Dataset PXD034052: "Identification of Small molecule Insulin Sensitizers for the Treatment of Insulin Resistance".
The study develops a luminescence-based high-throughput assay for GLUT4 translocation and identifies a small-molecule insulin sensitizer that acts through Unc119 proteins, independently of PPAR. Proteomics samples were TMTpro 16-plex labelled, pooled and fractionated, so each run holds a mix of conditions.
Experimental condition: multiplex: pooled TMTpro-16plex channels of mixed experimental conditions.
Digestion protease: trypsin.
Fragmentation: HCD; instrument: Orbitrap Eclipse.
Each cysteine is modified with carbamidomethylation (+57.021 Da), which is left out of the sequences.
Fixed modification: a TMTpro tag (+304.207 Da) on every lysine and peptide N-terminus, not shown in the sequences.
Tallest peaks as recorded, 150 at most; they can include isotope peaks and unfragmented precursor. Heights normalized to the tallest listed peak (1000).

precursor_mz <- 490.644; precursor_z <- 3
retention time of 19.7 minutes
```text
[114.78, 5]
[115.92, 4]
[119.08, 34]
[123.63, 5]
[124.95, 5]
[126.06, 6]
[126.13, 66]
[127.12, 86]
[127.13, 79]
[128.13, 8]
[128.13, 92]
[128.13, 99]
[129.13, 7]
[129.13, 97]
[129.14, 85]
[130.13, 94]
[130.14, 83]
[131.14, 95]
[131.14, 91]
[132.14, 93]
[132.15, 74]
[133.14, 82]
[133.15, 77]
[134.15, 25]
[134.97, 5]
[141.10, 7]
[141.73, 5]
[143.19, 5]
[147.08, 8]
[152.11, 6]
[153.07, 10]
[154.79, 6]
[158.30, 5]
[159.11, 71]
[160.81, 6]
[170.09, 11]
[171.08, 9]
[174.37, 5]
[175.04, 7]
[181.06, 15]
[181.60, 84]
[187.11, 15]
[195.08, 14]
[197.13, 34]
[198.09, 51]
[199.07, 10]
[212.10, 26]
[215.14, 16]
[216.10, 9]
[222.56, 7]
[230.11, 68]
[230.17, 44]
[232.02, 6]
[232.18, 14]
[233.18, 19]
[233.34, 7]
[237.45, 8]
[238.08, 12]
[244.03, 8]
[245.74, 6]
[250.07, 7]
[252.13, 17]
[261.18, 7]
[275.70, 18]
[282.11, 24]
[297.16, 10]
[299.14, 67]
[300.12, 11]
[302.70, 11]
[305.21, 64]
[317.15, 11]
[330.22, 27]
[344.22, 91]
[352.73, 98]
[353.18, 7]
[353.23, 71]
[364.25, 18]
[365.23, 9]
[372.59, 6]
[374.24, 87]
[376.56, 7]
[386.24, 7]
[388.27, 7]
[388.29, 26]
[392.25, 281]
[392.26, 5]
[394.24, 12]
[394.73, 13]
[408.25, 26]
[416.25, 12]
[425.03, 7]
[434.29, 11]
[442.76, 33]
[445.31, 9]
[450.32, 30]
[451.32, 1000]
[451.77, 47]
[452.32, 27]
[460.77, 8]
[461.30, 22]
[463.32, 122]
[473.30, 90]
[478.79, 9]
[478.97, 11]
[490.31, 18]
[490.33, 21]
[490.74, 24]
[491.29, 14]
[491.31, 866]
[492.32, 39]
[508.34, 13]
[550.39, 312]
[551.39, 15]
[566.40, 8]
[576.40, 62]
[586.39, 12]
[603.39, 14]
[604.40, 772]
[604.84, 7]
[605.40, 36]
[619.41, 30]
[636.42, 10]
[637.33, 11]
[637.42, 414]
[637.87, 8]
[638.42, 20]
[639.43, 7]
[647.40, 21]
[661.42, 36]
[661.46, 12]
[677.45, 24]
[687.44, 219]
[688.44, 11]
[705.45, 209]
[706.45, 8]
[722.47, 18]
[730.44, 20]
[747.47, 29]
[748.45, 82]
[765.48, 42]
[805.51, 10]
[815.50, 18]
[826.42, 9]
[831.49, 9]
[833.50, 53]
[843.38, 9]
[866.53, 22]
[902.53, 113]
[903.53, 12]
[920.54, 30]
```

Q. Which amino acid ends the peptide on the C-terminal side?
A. Residue: lysine (K).

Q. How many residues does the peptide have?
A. A total of 8 residues.

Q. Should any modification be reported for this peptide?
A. No, none to report.

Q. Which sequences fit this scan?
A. {"SVLTQSVK": "99%"}

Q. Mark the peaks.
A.
y1 451.32
b3 604.40
y3 637.42
y2 550.39
b1 392.25
b4-H2O 687.44
b4 705.45
a2 463.32
b6-H2O 902.53
reporter ion 128.13
reporter ion 129.13
reporter ion 131.14
reporter ion 130.13
reporter ion 132.14
reporter ion 128.13
reporter ion 131.14
b2-H2O 473.30
y4-H2O 2+ 374.24
reporter ion 127.12
reporter ion 129.14
reporter ion 130.14
reporter ion 133.14
y4-NH3 748.45
reporter ion 127.13
reporter ion 133.15
reporter ion 132.15
int SV-CO 159.11
int TQ 230.11
int TQS-H2O 299.14
reporter ion 126.13
cleaved tag 305.21
a3 576.40
b5 833.50
int QS-H2O 198.09
y4 765.48
b3 13C 605.40
int LT-H2O 197.13
b6 920.54
y3-H2O 619.41
y4-H2O 747.47
y1 13C 452.32
int TQ-H2O 212.10
reporter ion 134.15
a4 677.45
y5 866.53
y3 13C 638.42
b5-H2O 815.50
y2 2+ 275.70
a1 364.25
int LT 215.14
int SV 187.11
y2 13C 551.39
b3-H2O 586.39
b6-H2O 13C 903.53
y1-NH3 434.29
b4-H2O 13C 688.44
int TQS 317.15
a5 805.51
int QS 216.10
b4 13C 706.45
reporter ion 128.13
reporter ion 129.13

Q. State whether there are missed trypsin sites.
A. No.